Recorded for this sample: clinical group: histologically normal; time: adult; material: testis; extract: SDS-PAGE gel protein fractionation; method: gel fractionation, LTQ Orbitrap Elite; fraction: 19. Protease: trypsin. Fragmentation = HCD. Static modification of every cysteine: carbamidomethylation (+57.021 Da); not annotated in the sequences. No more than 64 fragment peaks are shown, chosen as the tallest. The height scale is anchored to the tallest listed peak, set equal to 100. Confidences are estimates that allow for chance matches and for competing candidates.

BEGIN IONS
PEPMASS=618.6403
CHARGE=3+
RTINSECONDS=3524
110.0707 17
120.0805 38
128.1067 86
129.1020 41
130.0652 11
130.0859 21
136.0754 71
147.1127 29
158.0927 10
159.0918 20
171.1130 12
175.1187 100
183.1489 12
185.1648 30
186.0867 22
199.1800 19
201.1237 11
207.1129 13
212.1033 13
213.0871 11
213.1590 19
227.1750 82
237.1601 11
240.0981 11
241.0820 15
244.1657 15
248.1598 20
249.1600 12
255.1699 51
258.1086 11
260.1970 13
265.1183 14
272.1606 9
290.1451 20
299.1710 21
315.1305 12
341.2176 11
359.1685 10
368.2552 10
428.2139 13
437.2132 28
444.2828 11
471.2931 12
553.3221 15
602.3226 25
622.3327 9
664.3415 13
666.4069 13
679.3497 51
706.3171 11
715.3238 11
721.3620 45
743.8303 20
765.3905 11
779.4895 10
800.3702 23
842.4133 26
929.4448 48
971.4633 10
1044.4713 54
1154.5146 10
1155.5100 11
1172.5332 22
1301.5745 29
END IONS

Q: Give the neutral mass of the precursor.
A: Mass (neutral) 1852.899 Da, computed as (m/z − 1.00728) × 3.

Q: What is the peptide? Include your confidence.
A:
1. [+42.0106]-IVLGQEQDSYGGKFDR (confidence 99%)

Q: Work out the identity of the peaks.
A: 120.0805 [imm. F] | 128.1067 [a1] | 136.0754 [imm. Y] | 158.0927 [y1-NH3] | 171.1130 [internal-LG] | 175.1187 [y1] | 185.1648 [internal-VL-CO] | 186.0867 [internal-GQ] | 213.1590 [internal-VL] | 227.1750 [a2] | 237.1601 [b2-H2O] | 240.0981 [internal-QE-H2O] | 255.1699 [b2] | 258.1086 [internal-QE] | 290.1451 [y2] | 299.1710 [internal-LGQ] | 315.1305 [internal-GQE] | 368.2552 [b3] | 428.2139 [internal-LGQE] | 437.2132 [y3] | 622.3327 [y5] | 679.3497 [y6] | 706.3171 [y12-H2O²⁺] | 715.3238 [y12²⁺] | 743.8303 [y13²⁺] | 800.3702 [y14²⁺] | 842.4133 [y7] | 929.4448 [y8] | 1044.4713 [y9] | 1154.5146 [y10-H2O] | 1155.5100 [y10-NH3] | 1172.5332 [y10] | 1301.5745 [y11]

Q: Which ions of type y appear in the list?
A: y1, y2, y3, y5, y6, y7, y8, y9, y10, y11, y12, y13 and y14.